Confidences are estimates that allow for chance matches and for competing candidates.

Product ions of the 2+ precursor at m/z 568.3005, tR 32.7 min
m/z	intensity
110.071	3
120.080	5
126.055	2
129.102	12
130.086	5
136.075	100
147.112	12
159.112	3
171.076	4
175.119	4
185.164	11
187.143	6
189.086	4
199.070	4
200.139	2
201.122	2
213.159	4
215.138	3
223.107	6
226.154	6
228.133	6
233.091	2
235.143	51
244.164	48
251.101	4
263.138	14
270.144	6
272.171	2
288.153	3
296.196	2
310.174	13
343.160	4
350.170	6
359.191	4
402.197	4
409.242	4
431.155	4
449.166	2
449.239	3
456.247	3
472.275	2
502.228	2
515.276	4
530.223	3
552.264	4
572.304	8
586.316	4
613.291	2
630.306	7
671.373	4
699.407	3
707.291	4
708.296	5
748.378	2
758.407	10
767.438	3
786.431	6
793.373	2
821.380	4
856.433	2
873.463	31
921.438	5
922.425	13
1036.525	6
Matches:
1. VYSSLNLDPK [near certain, 99%]
Modified residues: none; Precursor error: -5.0 ppm; Share of listed intensity explained: 68%; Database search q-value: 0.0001; Order taken from the database: none
Labelled peaks: y1-H2O = 129.10, y1-NH3 = 130.09, imm. Y = 136.08, y1 = 147.11, internal-LN-CO = 200.14, internal-SL = 201.12, internal-YS-CO = 223.11, y2-H2O = 226.15, internal-LN = 228.13, internal-YS-H2O = 233.09, a2 = 235.14, y2 = 244.16, internal-YS = 251.10, b2 = 263.14, internal-SSL-H2O = 270.14, internal-SSL = 288.15, internal-NLD = 343.16, b3 = 350.17, y3 = 359.19, internal-SSLN = 402.20, y4 = 472.28, y5 = 586.32, y6 = 699.41, y7 = 786.43, y8-NH3 = 856.43, y8 = 873.46, y9 = 1036.53
Likely co-fragmented peptide: ESYSVYVYK, 2+, precursor 569.27. Ions: y2 = 310.17, y3 = 409.24, y4 = 572.30, y5 = 671.37, y6 = 758.41

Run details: The digest was prepared with trypsin. Precursors were fragmented using HCD; instrument: Orbitrap Exploris 480.